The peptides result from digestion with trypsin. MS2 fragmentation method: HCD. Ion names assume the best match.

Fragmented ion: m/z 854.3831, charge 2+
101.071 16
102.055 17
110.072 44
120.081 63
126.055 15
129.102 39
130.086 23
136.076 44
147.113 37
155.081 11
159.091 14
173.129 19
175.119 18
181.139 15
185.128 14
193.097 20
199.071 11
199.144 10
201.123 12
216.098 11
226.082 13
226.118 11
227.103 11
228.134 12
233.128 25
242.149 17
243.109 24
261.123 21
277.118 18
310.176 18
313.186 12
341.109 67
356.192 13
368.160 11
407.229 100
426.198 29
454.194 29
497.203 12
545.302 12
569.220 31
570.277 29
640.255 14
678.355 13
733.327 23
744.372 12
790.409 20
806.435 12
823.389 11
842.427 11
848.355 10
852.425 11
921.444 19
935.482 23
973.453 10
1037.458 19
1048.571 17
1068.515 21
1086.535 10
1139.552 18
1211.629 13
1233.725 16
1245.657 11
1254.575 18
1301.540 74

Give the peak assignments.
imm. Q at 101.07, imm. E at 102.06, imm. F at 120.08, y1-H2O at 129.10, y1-NH3 at 130.09, imm. Y at 136.08, y1 at 147.11, a2 at 199.07, NL internal at 228.13, PY-CO internal at 233.13, PY internal at 261.12, y2 at 310.18, b3 at 341.11, y3 at 407.23, a4 at 426.20, b4 at 454.19, b5 at 569.22, y9++ at 570.28, b6 at 640.26, y5 at 678.36, y7 at 921.44, y8 at 1068.52, y9 at 1139.55, y10 at 1254.58, b11 at 1301.54

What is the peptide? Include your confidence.
(-17.03)-QDNLDAFNERDPYK [0.99]